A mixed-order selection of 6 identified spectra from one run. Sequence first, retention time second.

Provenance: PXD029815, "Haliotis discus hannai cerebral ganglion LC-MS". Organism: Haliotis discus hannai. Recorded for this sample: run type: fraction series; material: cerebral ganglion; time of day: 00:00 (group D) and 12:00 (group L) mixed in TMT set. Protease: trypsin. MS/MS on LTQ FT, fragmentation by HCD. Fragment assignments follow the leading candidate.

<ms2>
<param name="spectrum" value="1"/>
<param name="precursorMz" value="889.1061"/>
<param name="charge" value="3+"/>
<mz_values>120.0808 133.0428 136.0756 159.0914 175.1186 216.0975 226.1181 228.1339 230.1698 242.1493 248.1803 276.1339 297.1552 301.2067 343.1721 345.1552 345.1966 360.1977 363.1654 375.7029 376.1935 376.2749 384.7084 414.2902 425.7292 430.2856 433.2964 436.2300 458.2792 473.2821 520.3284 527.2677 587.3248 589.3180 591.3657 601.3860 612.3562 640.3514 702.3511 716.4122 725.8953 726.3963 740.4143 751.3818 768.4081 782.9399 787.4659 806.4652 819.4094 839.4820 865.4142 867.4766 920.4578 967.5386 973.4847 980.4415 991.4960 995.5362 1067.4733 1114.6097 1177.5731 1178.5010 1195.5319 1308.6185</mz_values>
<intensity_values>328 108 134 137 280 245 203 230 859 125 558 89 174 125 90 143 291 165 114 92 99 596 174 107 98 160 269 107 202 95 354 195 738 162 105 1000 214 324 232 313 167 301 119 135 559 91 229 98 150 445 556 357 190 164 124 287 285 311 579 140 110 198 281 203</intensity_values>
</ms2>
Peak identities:
y1 +R 175.1186
y3 +NA 360.1977
y4 +L 473.2821
y5 +N 587.3248
y6 +D 702.3511
y7 +Y 865.4142
y8 +D 980.4415
y9 +S 1067.4733
y10 +Q 1195.5319
y11 +L 1308.6185
b4 527.2677
b5 +L 640.3514
b6 +Q 768.4081
b6^2+ 384.7084
b7 +V 867.4766
b8 +Q 995.5362
y3-17 343.1721
y10-17 1178.5010
b6-17 751.3818
b6-18^2+ 375.7029
b6-17^2+ 376.1935
b7-17^2+ 425.7292
b16-18^2+ 973.4847
a5 612.3562
a6 740.4143
a7 839.4820
a8 967.5386
int(SQ) 216.0975
int(NL) 228.1339
int(LQ) 242.1493
int(QF) 276.1339
int(QFS-18) 345.1552
int(QFS) 363.1654
F immonium 120.0808
Y immonium 136.0756
Best hit: QRQNLQVQFSQLQSDYDNLNAR (firm, 99%)
tR = 60.3 min

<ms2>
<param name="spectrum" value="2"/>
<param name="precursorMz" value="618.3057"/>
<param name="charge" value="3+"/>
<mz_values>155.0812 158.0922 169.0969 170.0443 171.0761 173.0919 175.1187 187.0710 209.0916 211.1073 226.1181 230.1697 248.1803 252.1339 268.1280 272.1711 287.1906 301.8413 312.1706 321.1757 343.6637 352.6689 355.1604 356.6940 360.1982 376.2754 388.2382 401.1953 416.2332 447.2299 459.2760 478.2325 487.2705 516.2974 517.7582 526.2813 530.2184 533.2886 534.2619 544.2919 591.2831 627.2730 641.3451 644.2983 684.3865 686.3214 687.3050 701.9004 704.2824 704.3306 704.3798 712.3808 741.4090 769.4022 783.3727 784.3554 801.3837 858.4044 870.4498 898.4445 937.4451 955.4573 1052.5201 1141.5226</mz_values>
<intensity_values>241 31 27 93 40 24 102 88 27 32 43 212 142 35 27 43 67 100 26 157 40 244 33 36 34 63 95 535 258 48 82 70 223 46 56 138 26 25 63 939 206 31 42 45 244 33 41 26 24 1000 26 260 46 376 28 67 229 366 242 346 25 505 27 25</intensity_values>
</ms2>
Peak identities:
y1 +R 175.1187
y3 +GQ 360.1982
y4 +S 447.2299
y5 +S 534.2619
y6 +G 591.2831
y7 +P[+15.9949] 704.3306
y7^2+ 352.6689
y8 +P 801.3837
y8^2+ 401.1953
y9 +G 858.4044
y10 +P 955.4573
y10^2+ 478.2325
y12 +GE 1141.5226
b1 +[+229.1629]-G 287.1906
b2 +E 416.2332
b3 +A 487.2705
b4 +G 544.2919
b5 +P 641.3451
b6 +A 712.3808
b7 +G 769.4022
b8 +E 898.4445
b10 +PG 1052.5201
y1-17 158.0922
y7-18 686.3214
y7-17 687.3050
y7-18^2+ 343.6637
y8-18 783.3727
y8-17 784.3554
y10-18 937.4451
b4-18 526.2813
a2 388.2382
a3 459.2760
a4 516.2974
a6 684.3865
a7 741.4090
a8 870.4498
int(GP) 155.0812
int(PA) 169.0969
int(P[+15.9949]G) 171.0761
int(GE) 187.0710
int(PP[+15.9949]) 211.1073
int(AGP) 226.1181
int(PGP) 252.1339
int(GPP[+15.9949]) 268.1280
int(EAGP) 355.1604
int(P[+15.9949]GSSGQ) 530.2184
whole tag 230.1697
Best hit: [+229.1629]-GEAGPAGEPGPP[+15.9949]GSSGQR (good, 90%)
tR = 10.6 min

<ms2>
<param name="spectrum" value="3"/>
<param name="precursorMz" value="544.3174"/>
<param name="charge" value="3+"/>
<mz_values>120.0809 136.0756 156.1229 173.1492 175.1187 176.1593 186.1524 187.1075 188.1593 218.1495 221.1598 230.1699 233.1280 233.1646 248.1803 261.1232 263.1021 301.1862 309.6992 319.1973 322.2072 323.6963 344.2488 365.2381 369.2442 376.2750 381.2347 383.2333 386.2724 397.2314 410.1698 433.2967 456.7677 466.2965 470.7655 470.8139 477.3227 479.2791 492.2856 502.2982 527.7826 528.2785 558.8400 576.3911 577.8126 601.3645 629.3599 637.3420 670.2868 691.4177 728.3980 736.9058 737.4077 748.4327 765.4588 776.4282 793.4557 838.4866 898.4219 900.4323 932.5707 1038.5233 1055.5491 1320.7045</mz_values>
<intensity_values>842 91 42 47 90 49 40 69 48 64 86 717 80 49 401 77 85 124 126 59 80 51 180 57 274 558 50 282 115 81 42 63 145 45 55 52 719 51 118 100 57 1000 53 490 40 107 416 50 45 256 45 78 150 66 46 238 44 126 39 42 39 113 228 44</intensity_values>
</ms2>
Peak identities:
y1 +K[+229.1629] 376.2750
y2 +T 477.3227
y3 +V 576.3911
y4 +D 691.4177
y5 +F 838.4866
b1 +[+229.1629]-R 386.2724
b3^2+ +PY 323.6963
b4 +F 793.4557
b4^2+ 397.2314
b5^2+ +F 470.7655
b6 +D 1055.5491
b6^2+ 528.2785
b7^2+ +V 577.8126
b2-17 466.2965
b3-17 629.3599
b4-17 776.4282
b6-17 1038.5233
a4 765.4588
int(PY-28) 233.1280
int(PY) 261.1232
int(FD) 263.1021
int(FFD) 410.1698
int(PYFFD) 670.2868
F immonium 120.0809
Y immonium 136.0756
whole tag 230.1699
Best hit: [+229.1629]-RPYFFDVTK[+229.1629] (firm, 99%)
tR = 56.3 min

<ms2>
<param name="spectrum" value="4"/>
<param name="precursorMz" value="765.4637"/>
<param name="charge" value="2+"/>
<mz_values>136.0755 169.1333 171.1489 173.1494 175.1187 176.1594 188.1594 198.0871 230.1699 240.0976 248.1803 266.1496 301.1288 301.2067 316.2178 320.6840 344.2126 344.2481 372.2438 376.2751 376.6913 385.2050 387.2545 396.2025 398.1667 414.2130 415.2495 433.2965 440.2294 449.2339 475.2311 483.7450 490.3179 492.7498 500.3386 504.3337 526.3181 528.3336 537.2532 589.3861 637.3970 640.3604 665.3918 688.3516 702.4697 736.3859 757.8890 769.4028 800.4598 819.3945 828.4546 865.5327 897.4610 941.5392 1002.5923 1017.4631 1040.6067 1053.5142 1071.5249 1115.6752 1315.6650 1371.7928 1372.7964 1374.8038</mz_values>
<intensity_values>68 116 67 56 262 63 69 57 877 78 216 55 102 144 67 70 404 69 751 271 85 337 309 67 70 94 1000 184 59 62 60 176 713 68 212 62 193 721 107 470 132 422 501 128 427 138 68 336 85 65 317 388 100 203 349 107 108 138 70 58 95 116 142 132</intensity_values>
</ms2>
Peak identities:
y1 +K[+229.1629] 376.2751
y2 +G 433.2965
y3 +G 490.3179
y4 +V 589.3861
y5 +L 702.4697
y6 +Y 865.5327
y7 +H 1002.5923
y8 +I 1115.6752
b1 +[+229.1629]-N 344.2126
b2 +A 415.2495
b3 +I 528.3336
b4 +H 665.3918
b5 +Y 828.4546
b6 +L 941.5392
b7 +V 1040.6067
a1 316.2178
a2 387.2545
a3 500.3386
a4 637.3970
a5 800.4598
int(HY) 301.1288
int(IHY) 414.2130
Y immonium 136.0755
whole tag 230.1699
Best hit: [+229.1629]-NAIHYLVGGK[+229.1629] (firm, 99%)
tR = 44.8 min

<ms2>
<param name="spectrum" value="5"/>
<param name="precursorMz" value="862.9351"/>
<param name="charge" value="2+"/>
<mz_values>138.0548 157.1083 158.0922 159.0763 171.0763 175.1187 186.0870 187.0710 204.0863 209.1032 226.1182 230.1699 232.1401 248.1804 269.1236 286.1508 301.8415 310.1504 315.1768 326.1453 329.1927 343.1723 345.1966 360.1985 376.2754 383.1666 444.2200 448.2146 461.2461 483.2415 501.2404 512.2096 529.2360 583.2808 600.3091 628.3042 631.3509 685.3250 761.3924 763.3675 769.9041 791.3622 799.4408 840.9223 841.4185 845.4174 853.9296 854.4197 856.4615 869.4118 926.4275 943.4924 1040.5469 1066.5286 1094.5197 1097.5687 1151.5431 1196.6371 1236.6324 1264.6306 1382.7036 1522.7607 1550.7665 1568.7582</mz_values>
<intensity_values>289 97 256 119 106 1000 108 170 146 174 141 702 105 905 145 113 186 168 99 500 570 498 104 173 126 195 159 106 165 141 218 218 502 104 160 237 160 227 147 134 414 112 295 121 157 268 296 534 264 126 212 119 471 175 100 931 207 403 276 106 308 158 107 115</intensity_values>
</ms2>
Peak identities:
y1 +R 175.1187
y3 +GQ 360.1985
y4 +T 461.2461
y6 +GL 631.3509
y8 +PA 799.4408
y9 +G 856.4615
y10 +S 943.4924
y11 +P 1040.5469
y12 +G 1097.5687
y13 +V 1196.6371
y15 +GE 1382.7036
y16^2+ +R 769.9041
b2 +GE 187.0710
b3 +R 343.1723
b5 +GE 529.2360
b6 +V 628.3042
b7 +G 685.3250
b9 +PS 869.4118
b10 +G 926.4275
b12 +PA 1094.5197
b13 +G 1151.5431
b14 +L 1264.6306
b17 +TGQ 1550.7665
y1-18 157.1083
y1-17 158.0922
y2-17 286.1508
y4-17 444.2200
y16-17^2+ 761.3924
b3-17 326.1453
b4-17 383.1666
b5-17 512.2096
a2 159.0763
a3 315.1768
a5 501.2404
a6 600.3091
a9 841.4185
a12 1066.5286
a14 1236.6324
a17 1522.7607
p-18^2+ 853.9296
p-17^2+ 854.4197
int(GQ) 186.0870
int(GPA) 226.1182
Best hit: GERGEVGPSGPAGLTGQR (firm, 99%)
tR = 11.8 min

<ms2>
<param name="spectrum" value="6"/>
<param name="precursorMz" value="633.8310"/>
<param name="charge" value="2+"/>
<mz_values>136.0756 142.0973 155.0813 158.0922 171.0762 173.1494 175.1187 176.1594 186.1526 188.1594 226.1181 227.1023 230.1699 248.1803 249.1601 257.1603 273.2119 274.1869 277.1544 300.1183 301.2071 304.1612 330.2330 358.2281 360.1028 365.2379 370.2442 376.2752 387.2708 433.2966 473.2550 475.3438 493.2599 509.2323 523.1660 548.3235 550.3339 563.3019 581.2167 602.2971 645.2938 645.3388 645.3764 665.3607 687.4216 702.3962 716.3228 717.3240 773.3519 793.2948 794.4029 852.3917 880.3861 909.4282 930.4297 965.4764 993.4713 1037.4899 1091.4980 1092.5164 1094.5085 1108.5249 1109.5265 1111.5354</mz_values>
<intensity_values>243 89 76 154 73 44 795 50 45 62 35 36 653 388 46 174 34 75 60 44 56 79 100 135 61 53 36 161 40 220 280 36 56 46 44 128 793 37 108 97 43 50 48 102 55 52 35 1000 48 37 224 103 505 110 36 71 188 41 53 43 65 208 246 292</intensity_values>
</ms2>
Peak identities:
y1 +R 175.1187
y2 +V 274.1869
y3 +I 387.2708
y4 +Y 550.3339
y5 +D 665.3607
y6 +E 794.4029
y7 +N[+0.9840] 909.4282
b1 +[+229.1629]-Q 358.2281
b2 +N[+0.9840] 473.2550
b3 +E 602.2971
b4 +D 717.3240
b5 +Y 880.3861
b6 +I 993.4713
y1-17 158.0922
y2-17 257.1603
y3-17 370.2442
a1 330.2330
a5 852.3917
a6 965.4764
int(YI-28) 249.1601
int(YI) 277.1544
int(N[+0.9840]ED) 360.1028
int(N[+0.9840]EDY) 523.1660
Y immonium 136.0756
whole tag 230.1699
Best hit: [+229.1629]-QN[+0.9840]EDYIVR (firm, 99%)
tR = 22.4 min